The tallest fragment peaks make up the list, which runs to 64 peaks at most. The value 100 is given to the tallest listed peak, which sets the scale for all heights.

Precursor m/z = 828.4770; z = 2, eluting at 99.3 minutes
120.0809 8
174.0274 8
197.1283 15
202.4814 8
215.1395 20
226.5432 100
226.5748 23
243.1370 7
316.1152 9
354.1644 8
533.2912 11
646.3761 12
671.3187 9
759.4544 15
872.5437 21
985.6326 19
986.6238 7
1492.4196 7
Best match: EIEADILIILTGVEK, probability 0.90
Modifications: none | Error: +0.1 ppm | Intensity explained: 43% | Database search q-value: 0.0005 | Protein match: Carbamate kinase (SAMN02745226_00230, A0A1M7RW14) | Position in protein: 222-236 | Protein's organism: Fervidobacterium gondwanense | Observed mass: 1654.939 Da
Assignments:
120.0809 8 n/a
174.0274 8 n/a
197.1283 15 n/a
202.4814 8 n/a
215.1395 20 a2
226.5432 100 n/a
226.5748 23 n/a
243.1370 7 b2
316.1152 9 int(EAD)
354.1644 8 b3-H2O
533.2912 11 y5
646.3761 12 y6
671.3187 9 b6
759.4544 15 y7
872.5437 21 y8
985.6326 19 y9
986.6238 7 n/a
1492.4196 7 n/a

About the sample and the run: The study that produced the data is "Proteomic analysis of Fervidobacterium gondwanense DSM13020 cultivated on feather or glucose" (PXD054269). This one is from Fervidobacterium gondwanense DSM 13020. Sample details: strain: DSM 13020; genome: CP126501. enzyme=trypsin. The measurements were made on Orbitrap Exploris 480.